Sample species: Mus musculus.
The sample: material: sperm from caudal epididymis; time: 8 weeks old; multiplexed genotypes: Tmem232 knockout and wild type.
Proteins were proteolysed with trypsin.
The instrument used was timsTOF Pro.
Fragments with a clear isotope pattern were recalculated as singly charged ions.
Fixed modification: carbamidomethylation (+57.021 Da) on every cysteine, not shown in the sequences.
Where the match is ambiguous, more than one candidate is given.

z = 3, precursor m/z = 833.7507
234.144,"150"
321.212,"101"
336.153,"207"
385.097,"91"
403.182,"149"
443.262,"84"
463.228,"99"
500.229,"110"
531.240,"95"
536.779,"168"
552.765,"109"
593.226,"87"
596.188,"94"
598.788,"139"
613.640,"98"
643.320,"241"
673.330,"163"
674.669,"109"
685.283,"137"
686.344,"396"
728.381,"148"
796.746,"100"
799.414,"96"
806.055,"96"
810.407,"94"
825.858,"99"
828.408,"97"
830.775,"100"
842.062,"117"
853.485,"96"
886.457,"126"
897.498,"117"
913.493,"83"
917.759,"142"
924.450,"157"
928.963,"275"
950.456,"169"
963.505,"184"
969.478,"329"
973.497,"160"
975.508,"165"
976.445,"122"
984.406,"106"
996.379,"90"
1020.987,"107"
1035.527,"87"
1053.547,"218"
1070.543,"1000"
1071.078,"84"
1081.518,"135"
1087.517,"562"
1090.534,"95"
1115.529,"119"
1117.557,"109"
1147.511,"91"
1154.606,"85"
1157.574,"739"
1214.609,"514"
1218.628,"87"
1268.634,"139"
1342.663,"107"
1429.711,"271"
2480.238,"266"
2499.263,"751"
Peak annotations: 234.14 y2 +SK; 686.34 y6; 886.46 y8 +SL; 973.50 y9 +S; 1070.54 y10 +P; 1157.57 y11 +S; 928.96 y17^2+; 643.32 b6; 1115.53 b10; 1214.61 b11 +V; 1342.66 b12 +Q; 1429.71 b13 +S; 1268.63 y12-NH3; 969.48 y18-H2O^2+; 950.46 b9-H2O; 1081.52 b20-NH3^2+; 336.15 internal-TSF; 403.18 internal-SSLD
Best match: DSDLLVHTSFVQSPSSLDHLSSK - very likely, 90%
Modifications: none
Elemental formula: C108H171N29O39
Calculated monoisotopic mass: 2498.2289 Da
Intensity explained: 45%
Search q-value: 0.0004
Neutral mass: 2498.230 Da
Order not shown by the fragments: D1-V6, H7-F10, S16-L17, D18-S21, S22-K23